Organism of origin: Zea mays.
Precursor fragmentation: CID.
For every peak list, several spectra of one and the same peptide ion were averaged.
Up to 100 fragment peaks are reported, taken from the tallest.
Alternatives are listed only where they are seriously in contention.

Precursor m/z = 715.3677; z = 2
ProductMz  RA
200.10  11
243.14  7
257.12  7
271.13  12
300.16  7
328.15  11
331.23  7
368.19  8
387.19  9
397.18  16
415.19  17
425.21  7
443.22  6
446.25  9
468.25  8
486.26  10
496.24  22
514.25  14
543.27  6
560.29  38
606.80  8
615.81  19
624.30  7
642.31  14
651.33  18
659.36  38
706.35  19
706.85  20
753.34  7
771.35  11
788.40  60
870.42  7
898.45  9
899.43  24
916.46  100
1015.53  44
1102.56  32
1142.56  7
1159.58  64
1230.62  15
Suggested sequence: GAAAGSVQEVNDALK
Match probability: 99%
Mods: none
Formula: C59H100N18O23
Theoretical neutral mass: 1428.7209 Da
Matched intensity: 94%
Order not shown by the fragments: G1-A2, A13-K15
Peak assignments: 331.23 y(3), 446.25 y(4), 560.29 y(5), 659.36 y(6), 788.40 y(7), 916.46 y(8), 1015.53 y(9), 1102.56 y(10), 1159.58 y(11), 1230.62 y(12), 615.81 y(12)++, 651.33 y(13)++, 200.10 b(3), 271.13 b(4), 328.15 b(5), 415.19 b(6), 514.25 b(7), 642.31 b(8), 771.35 b(9), 870.42 b(10), 543.27 y(5)-NH3, 898.45 y(8)-H2O, 899.43 y(8)-NH3, 606.80 y(12)-H2O++, 397.18 b(6)-H2O, 496.24 b(7)-H2O, 624.30 b(8)-H2O, 753.34 b(9)-H2O, 243.14 a(4), 300.16 a(5), 387.19 a(6), 486.26 a(7), 706.35 precursor-H2O++, 706.85 precursor-H2O++ isotope